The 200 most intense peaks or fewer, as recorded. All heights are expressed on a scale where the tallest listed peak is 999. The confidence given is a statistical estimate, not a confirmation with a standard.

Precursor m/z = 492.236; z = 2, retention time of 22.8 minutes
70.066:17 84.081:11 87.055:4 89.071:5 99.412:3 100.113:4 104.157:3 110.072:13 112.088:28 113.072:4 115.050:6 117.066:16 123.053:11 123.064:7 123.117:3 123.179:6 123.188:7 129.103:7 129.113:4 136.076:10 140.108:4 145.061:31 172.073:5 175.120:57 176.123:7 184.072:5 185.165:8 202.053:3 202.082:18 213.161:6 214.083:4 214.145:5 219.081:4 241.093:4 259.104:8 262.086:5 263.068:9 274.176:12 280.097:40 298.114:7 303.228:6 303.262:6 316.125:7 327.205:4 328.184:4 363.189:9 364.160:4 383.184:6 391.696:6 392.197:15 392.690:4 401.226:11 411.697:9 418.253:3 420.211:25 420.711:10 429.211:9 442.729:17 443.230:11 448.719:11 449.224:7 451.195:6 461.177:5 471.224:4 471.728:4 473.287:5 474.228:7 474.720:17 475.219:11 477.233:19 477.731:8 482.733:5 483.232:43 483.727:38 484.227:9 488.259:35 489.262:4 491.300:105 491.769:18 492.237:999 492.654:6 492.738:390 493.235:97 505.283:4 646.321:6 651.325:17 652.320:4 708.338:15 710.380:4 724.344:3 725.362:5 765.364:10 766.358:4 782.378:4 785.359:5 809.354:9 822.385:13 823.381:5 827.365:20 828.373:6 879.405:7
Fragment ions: y1 175.120, y3 418.253, y4 505.283, y6 725.362, y6 2+ 363.189, y7 2+ 391.696, y8 2+ 420.211, y9 2+ 448.719, b2 145.061, b3 202.082, b4 259.104, b5 316.125, b9 809.354, y3-NH3 401.226, y4-NH3 488.259, y5-NH3 651.325, y6-NH3 708.338, y7-NH3 765.364, y7-NH3 2+ 383.184, y8-NH3 822.385, y8-NH3 2+ 411.697, y9-NH3 879.405, b3-H2O 184.072, b4-H2O 241.093, b5-H2O 298.114, b6-H2O 461.177, a2 117.066, precursor-H2O 2+ 483.232, precursor-NH3 2+ 483.727, precursor 2+ 492.237, int. GG-CO 87.055, int. GG 115.050, int. GGG 172.073, Imm-R-NH3 112.088, Imm-R 129.113, Imm-Y 136.076, y1 iso1 176.123, y8 2+ iso1 420.711, y9 2+ iso1 449.224, precursor-NH3 2+ iso1 484.227, y4-NH3 iso1 489.262, precursor 2+ iso1 492.738, y8-NH3 iso1 823.381
Proposed peptides:
- SGGGGYSSRR [99%]
PTMs: none; Elemental formula: C38H62N16O15; Calculated mass: 982.4581 Da; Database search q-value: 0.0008; From protein: Serine/arginine-rich splicing factor 6 (SRSF6, Q13247); Protein positions: 86-95; Organism: Homo sapiens; Observed mass: 982.457 Da

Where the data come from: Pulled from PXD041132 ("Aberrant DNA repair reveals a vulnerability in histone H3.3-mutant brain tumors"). Organism(s): Homo sapiens. The sample: strain: U2OS; material: cells (histone gel bands from total extract). Proteolysis was carried out with trypsin. Data were collected with HCD fragmentation on Q Exactive HF.